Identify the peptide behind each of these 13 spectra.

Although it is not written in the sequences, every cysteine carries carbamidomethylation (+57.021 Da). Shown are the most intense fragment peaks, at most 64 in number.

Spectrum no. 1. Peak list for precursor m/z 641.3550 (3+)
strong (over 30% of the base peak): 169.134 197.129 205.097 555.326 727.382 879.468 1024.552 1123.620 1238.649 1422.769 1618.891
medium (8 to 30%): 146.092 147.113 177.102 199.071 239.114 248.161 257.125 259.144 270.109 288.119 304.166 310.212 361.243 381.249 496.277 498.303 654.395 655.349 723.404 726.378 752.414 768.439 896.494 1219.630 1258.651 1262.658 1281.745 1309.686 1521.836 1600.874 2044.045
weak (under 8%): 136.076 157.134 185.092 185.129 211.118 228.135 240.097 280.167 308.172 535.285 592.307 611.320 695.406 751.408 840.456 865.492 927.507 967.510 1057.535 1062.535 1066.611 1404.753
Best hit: FGVPVLADGGIQNVGHITK (confidence 99%)
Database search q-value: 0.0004; Order taken from the database: F1-G2, G10-I11
Peak assignments:
ion	m/z
y1	147.113
y2	248.161
y3	361.243
y4	498.303
y5	555.326
y6	654.395
y7	768.439
y8	896.494
y10	1066.611
y11	1123.620
y12	1238.649
y13	1309.686
y13^2+	655.349
y14	1422.769
y15	1521.836
y16	1618.891
b2	205.097
b3	304.166
y7-17	751.408
y8-17	879.468
y12-17^2+	611.320
y14-18	1404.753
y15-18^2+	752.414
y16-18	1600.874
a2	177.102
int. LA-28	157.134
int. VP-28	169.134
int. LA	185.129
int. VP	197.129
int. GGI	228.135
int. GHI	308.172
int. PVL	310.212
int. PVLA	381.249
int. PVLAD	496.277

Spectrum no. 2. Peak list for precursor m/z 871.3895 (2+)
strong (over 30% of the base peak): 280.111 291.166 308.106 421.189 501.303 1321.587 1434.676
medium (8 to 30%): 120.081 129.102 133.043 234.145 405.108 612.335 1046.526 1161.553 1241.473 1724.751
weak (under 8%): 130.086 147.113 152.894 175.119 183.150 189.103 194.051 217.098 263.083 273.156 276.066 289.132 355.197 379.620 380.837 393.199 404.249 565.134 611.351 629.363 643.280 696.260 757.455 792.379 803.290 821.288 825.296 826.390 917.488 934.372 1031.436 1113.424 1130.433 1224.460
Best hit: CFICDECKQPIGSK (confidence 99%)
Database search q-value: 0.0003; Order taken from the database: C1-F2
Peak assignments:
ion	m/z
y1	147.113
y2	234.145
y3	291.166
y4	404.249
y5	501.303
y6	629.363
y7	757.455
y8	917.488
y9	1046.526
y10	1161.553
y11	1321.587
y12	1434.676
b2	308.106
b3	421.189
b6	825.296
b8	1113.424
b9	1241.473
y1-18	129.102
y1-17	130.086
y3-18	273.156
y6-18	611.351
y6-17	612.335
b9-17	1224.460
a1	133.043
a2	280.111
a3	393.199
int. CD	276.066
int. CK	289.132
int. PIGS	355.197
int. CDE	405.108
int. CDEC	565.134
immonium F	120.081

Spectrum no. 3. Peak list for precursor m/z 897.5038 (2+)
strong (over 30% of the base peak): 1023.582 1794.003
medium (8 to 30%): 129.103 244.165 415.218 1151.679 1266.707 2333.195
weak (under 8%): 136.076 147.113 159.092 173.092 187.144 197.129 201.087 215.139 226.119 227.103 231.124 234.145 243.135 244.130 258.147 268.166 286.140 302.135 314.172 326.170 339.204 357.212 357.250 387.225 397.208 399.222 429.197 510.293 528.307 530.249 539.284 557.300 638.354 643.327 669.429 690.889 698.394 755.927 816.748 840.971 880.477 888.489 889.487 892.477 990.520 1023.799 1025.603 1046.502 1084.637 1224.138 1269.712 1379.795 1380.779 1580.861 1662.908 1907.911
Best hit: LTAELDKPPRPLTTEL (confidence 90%)
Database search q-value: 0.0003; Order taken from the database: A3-E4, P8-E15
Peak assignments:
ion	m/z
y9	1023.582
y10	1151.679
y11	1266.707
y12	1379.795
y15^2+	840.971
b2	215.139
b4	415.218
b5	528.307
b6	643.327
b15	1662.908
y2-18	243.135
b2-18	197.129
b3-18	268.166
b4-18	397.208
b5-18	510.293
a2	187.144
a4	387.225
precursor-18^2+	888.489
precursor	1794.003
int. TAE	302.135
int. AEL	314.172
int. LDK	357.212
int. AELD	429.197

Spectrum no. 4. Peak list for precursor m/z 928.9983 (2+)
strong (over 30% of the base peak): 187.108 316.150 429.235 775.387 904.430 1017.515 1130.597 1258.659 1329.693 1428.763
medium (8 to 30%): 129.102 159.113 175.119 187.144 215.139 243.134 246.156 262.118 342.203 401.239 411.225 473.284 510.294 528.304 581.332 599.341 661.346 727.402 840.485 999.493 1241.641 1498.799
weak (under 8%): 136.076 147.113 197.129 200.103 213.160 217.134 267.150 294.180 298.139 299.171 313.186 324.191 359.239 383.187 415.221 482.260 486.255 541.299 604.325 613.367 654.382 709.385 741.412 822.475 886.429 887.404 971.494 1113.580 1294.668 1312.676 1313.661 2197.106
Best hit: SVEIVAQLIENGMNIAR (confidence 99%)
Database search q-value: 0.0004; Order taken from the database: S1-V2
Peak assignments:
ion	m/z
y1	175.119
y2	246.156
y3	359.239
y4	473.284
y5	604.325
y6	661.346
y7	775.387
y8	904.430
y9	1017.515
y10	1130.597
y11	1258.659
y12	1329.693
y13	1428.763
b2	187.108
b3	316.150
b4	429.235
b5	528.304
b6	599.341
b7	727.402
b8	840.485
y8-18	886.429
y8-17	887.404
y10-17	1113.580
y11-17	1241.641
y12-17	1312.676
b3-18	298.139
b4-18	411.225
b5-18	510.294
b6-18	581.332
b7-18	709.385
b8-18	822.475
a2	159.113
a4	401.239
int. AQ	200.103
int. IV	213.160
int. EI-28	215.139
int. EI	243.134
int. VAQ	299.171
int. AQL	313.186
int. VEI-18	324.191
int. VEI	342.203

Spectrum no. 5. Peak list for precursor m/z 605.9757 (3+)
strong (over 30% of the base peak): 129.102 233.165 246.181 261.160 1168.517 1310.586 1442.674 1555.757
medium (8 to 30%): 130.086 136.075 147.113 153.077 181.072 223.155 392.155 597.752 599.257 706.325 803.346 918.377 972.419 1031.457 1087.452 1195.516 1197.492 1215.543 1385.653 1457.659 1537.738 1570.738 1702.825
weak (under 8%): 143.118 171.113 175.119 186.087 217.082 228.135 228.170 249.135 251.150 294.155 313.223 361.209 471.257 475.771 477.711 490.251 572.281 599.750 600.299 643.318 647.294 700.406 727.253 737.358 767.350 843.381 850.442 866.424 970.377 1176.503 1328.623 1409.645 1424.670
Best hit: LFIGGLKDEHSEEDVK (confidence 99%)
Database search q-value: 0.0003; Order taken from the database: S11-E12
Peak assignments:
ion	m/z
y1	147.113
y2	246.181
y3	361.209
y4	490.251
y6	706.325
y7	843.381
y8	972.419
y9	1087.452
y10	1215.543
y11	1328.623
y12	1385.653
y13	1442.674
y14	1555.757
y15	1702.825
b2	261.160
b14	1570.738
y1-18	129.102
y1-17	130.086
y2-18	228.170
y8-18^2+	477.711
y13-18	1424.670
y14-18	1537.738
a2	233.165
precursor-17^3+	600.299
int. IG-28	143.118
int. IG	171.113
int. SE	217.082
int. IGG	228.135

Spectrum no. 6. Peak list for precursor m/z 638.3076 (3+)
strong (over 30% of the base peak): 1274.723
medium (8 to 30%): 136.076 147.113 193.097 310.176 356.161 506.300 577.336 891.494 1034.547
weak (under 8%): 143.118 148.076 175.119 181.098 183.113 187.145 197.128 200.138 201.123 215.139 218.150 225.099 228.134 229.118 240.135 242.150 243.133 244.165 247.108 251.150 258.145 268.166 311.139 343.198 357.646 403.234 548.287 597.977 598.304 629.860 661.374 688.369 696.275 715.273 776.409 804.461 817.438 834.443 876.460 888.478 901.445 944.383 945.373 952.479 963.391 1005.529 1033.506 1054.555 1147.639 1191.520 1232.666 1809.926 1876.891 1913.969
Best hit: QYDSHTFTVEQPGIYK (confidence 90%)
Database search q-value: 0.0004; Order taken from the database: Q1-F7, T8-V9, E10-Q11, P12-I14
Peak assignments:
ion	m/z
y1	147.113
y2	310.176
y5	577.336
y7	834.443
y9	1034.547
y6-17	688.369
b6-17	715.273
b6-18^2+	357.646
b8-17	963.391
immonium Y	136.076

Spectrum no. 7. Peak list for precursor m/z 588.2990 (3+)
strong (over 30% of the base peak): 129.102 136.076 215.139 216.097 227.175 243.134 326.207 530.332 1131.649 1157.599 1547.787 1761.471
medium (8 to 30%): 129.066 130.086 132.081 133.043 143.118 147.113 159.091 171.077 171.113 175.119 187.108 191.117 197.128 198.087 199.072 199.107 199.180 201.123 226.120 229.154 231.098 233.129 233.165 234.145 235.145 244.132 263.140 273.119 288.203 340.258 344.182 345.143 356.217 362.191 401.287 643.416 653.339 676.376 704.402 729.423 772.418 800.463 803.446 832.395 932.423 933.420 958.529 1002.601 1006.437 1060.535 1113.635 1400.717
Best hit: TNFDKPEQCIELIR (confidence 99%)
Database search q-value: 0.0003; Order taken from the database: T1-N2, D4-K5, E7-Q8
Peak assignments:
ion	m/z
y1	175.119
y2	288.203
y3	401.287
y4	530.332
y5	643.416
y6	803.446
y8	1060.535
y9	1157.599
y11	1400.717
y12	1547.787
b2	216.097
b2-18	198.087
b2-17	199.072
int. IEL	356.217
immonium C(cam)	133.043

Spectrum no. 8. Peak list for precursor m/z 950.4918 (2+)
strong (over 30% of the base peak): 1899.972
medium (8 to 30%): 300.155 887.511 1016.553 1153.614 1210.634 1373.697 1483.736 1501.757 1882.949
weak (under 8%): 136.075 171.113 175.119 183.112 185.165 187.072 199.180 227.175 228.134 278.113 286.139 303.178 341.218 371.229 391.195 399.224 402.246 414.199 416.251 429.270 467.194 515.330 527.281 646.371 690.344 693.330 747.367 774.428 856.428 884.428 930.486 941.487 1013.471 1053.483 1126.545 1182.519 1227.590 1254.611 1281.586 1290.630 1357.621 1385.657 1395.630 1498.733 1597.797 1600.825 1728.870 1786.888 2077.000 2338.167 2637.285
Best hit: IGEVQYGHEIQMLVQR (confidence 99%)
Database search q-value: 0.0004; Order taken from the database: none
Peak assignments:
ion	m/z
y1	175.119
y2	303.178
y3	402.246
y4	515.330
y5	646.371
y6	774.428
y7	887.511
y8	1016.553
y9	1153.614
y10	1210.634
y11	1373.697
y12	1501.757
y13	1600.825
y15	1786.888
b2	171.113
b3	300.155
b4	399.224
b5	527.281
b6	690.344
b7	747.367
b8	884.428
b9	1013.471
b10	1126.545
b11	1254.611
b12	1385.657
b12^2+	693.330
b13	1498.733
b14	1597.797
y12-18	1483.736
y14-18^2+	856.428
a4	371.229
precursor-18^2+	941.487
precursor	1899.972
int. GE	187.072
int. VQ	228.134
int. GEV	286.139
int. LVQ	341.218
int. VQY	391.195
int. GEVQ	414.199
immonium Y	136.075

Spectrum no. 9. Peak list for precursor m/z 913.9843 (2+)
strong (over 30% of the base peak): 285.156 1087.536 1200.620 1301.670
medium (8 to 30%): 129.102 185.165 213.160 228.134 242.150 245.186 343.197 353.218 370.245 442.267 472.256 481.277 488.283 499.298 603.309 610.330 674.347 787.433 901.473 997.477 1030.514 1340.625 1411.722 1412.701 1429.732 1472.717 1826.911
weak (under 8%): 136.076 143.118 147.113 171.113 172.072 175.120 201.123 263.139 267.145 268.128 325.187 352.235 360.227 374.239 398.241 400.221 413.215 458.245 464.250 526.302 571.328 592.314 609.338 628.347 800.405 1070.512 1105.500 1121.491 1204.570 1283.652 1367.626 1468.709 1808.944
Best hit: LNGLQTLGENIADNGGIK (confidence 99%)
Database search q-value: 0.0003; Order taken from the database: L1-N2, G15-I17
Peak assignments:
ion	m/z
y1	147.113
y4	374.239
y5	488.283
y6	603.309
y7	674.347
y8	787.433
y9	901.473
y10	1030.514
y11	1087.536
y12	1200.620
y13	1301.670
y14	1429.732
b2	228.134
b3	285.156
b4	398.241
b5	526.302
y1-18	129.102
y11-17	1070.512
y13-18	1283.652
y14-18	1411.722
y14-17	1412.701
b3-18	267.145
b3-17	268.128
b6-18	609.338
a4	370.245
int. GL-28	143.118
int. GL	171.113
int. NG	172.072
int. LQ	242.150
int. LQT-18	325.187
int. LQT	343.197
int. GLQT	400.221
int. NGLQ	413.215

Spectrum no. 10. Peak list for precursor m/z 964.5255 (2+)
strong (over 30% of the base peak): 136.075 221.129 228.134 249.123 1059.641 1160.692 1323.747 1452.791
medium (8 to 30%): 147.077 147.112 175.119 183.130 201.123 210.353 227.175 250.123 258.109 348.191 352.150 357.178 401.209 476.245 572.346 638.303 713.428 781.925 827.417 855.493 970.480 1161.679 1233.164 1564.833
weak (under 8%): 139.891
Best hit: TFVQEYTPFIIEILSK (confidence 90%)
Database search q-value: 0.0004; Order taken from the database: T1-F2, P8-S15
Peak assignments:
ion	m/z
y1	147.112
y9	1059.641
y10	1160.692
y11	1323.747
y12	1452.791
b2	249.123
b3	348.191
b4	476.245
y13-18^2+	781.925
a2	221.129
int. LS	201.123
int. II	227.175
int. VQ	228.134
int. QE	258.109
int. VQE	357.178
immonium Y	136.075

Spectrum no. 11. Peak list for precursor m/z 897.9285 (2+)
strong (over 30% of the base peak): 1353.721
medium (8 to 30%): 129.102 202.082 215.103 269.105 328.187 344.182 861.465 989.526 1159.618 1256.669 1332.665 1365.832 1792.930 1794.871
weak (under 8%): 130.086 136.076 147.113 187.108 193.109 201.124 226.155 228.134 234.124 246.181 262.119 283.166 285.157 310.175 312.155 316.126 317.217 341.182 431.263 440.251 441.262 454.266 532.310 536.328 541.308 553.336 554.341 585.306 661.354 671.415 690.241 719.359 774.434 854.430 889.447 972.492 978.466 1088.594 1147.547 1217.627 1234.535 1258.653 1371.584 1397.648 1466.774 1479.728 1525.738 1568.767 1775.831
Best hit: NSNFDEVQSLETNAVK (confidence 99%)
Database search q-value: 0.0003; Order taken from the database: N1-S2
Peak assignments:
ion	m/z
y1	147.113
y2	246.181
y3	317.217
y4	431.263
y5	532.310
y6	661.354
y7	774.434
y8	861.465
y9	989.526
y10	1088.594
y11	1217.627
y12	1332.665
y13	1479.728
b2	202.082
b3	316.126
y1-18	129.102
y1-17	130.086
y9-17	972.492
b6-17	690.241

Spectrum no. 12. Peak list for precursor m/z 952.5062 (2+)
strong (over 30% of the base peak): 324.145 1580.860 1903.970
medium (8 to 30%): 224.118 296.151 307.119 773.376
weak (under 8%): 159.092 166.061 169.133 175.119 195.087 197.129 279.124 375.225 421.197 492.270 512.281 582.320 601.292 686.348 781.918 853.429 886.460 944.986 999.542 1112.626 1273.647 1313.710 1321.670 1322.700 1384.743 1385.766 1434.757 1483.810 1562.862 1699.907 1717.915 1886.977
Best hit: WHPVASNILLSSSHDLK (confidence 99%)
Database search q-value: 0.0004; Order taken from the database: S6-N7, D15-K17
Peak assignments:
ion	m/z
y3	375.225
y4	512.281
y6	686.348
y7	773.376
y8	886.460
y9	999.542
y10	1112.626
y12	1313.710
y13	1384.743
y14	1483.810
y15	1580.860
y16	1717.915
b2	324.145
b3	421.197
y15-18	1562.862
y16-18	1699.907
a2	296.151
int. PV-28	169.133
int. PV	197.129
int. PVASNI	582.320
immonium W	159.092

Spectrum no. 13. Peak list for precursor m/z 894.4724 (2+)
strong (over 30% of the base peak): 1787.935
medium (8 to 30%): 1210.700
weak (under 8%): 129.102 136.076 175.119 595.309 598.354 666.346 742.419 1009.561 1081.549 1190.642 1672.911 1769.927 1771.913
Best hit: DLYADLAQRPSAQAIR (confidence 90%)
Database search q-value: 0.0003; Order taken from the database: L2-D5, L6-R9, P10-I15
Peak assignments:
ion	m/z
y1	175.119
y7	742.419
y11	1210.700
y15	1672.911
y9-17	1009.561
precursor	1787.935
immonium Y	136.076

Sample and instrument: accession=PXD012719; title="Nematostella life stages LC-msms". Sample origin: Nematostella vectensis. Digestion: trypsin. Spectra were acquired on Q Exactive. Fragment peaks have been charge-reduced to 1+ wherever their charge could be determined.